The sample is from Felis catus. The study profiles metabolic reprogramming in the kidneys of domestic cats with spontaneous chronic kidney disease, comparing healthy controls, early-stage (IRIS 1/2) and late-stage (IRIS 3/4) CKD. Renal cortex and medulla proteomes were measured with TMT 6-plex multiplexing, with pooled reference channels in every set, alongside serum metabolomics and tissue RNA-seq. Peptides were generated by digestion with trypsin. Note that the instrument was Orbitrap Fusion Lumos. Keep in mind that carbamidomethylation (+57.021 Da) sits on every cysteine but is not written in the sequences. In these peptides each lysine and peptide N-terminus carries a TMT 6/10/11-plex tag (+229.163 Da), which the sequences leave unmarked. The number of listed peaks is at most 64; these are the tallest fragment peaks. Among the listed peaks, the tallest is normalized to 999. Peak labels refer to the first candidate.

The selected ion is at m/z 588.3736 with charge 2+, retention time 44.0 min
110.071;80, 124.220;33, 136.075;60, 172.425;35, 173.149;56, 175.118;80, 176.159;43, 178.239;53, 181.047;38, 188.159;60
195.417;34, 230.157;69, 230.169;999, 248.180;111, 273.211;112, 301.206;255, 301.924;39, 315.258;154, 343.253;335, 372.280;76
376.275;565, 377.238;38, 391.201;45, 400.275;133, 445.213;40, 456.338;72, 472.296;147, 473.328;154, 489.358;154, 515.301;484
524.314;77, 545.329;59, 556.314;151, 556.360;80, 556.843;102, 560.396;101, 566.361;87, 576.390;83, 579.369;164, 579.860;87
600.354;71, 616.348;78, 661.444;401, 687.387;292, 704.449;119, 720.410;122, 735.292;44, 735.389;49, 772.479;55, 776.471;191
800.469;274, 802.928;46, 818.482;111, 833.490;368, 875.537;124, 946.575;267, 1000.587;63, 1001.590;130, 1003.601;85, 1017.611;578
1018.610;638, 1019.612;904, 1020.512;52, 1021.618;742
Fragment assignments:
- y1, 376.275
- y2, 489.358
- y3, 560.396
- y4, 661.444
- y5, 776.471
- y6, 875.537
- b1, 301.206
- b2, 400.275
- b3, 515.301
- b4, 616.348
- b5, 687.387
- b6, 800.469
- a1, 273.211
- a2, 372.280
- a6, 772.479
- precursor-18^2, 579.369
- precursor-17^2, 579.860
- cleaved tag, 230.169
Putative peptide: AVDTALK, very strong, 99%
Modified residues: only the fixed ones; Elemental formula: C47[13C]8H96N10[15N]2O15; Monoisotopic mass: 1174.7327 Da; Precursor error: -0.1 ppm; Explained intensity: 40%; Bonds covered: 6 of 6; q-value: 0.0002; Organism: Felis catus; Observed mass: 1174.733 Da